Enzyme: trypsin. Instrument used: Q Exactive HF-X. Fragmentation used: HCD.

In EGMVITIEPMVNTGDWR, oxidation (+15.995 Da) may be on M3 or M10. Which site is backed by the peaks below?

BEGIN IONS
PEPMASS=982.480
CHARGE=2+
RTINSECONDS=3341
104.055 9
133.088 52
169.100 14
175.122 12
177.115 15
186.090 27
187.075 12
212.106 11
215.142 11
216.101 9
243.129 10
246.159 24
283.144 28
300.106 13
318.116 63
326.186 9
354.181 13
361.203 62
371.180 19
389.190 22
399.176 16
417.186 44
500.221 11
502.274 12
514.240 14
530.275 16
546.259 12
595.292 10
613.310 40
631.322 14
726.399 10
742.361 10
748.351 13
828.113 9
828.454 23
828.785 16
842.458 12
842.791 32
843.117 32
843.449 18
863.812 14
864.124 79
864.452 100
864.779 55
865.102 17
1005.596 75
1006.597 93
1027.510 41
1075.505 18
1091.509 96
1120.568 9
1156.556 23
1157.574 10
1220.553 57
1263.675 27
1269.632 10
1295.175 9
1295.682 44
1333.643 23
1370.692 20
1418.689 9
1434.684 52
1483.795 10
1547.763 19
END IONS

Position of the modification: M10. Written out: EGMVITIEPM[+15.9949]VNTGDWR. For b3 at 318.116, y9 at 1091.509 and y10 at 1220.553, M10 gives a match and placement on M3 gives none.

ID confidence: 99%
Annotated peaks:
104.055: M immonium
175.122: y1
187.075: b2
300.106: b3-H2O
318.116: b3
361.203: y2
389.190: a4
399.176: b4-H2O
417.186: b4
502.274: a5
530.275: b5
546.259: y9 2+
613.310: b6-H2O
631.322: b6
726.399: b7-H2O
748.351: y6
1027.510: y9-CH4SO
1091.509: y9
1156.556: y10-CH4SO
1220.553: y10
1333.643: y11
1370.692: y12-CH4SO
1434.684: y12
1547.763: y13